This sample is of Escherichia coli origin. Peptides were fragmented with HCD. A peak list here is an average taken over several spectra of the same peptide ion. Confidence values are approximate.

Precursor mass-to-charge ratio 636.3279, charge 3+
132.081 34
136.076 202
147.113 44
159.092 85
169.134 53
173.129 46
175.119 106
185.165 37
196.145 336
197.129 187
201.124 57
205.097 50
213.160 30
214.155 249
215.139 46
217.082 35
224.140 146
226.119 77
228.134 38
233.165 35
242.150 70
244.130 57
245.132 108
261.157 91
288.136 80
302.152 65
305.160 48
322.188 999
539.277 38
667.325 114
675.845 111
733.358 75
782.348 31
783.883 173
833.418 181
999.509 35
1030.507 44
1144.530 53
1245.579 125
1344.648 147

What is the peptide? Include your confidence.
#1 QIVTDALERVDMVDFR, very high, 99%

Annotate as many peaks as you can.
173.129 = internal VT-CO, 175.119 = y1, 185.165 = internal IV-CO, 201.124 = internal VT, 213.160 = internal IV, 214.155 = a2, 217.082 = internal TD, 224.140 = b2-H2O, 242.150 = b2, 305.160 = y2-NH3, 322.188 = y2, 539.277 = b5-H2O, 667.325 = y5, 675.845 = y11²⁺, 733.358 = y12²⁺, 782.348 = y6, 783.883 = y13²⁺, 833.418 = y14²⁺

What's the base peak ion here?
The ion observed at m/z 322.188 is y2. It represents the last 2 residues (FR), charge 1+.

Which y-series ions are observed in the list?
y1, y2, y5, y6, y11, y12, y13 and y14.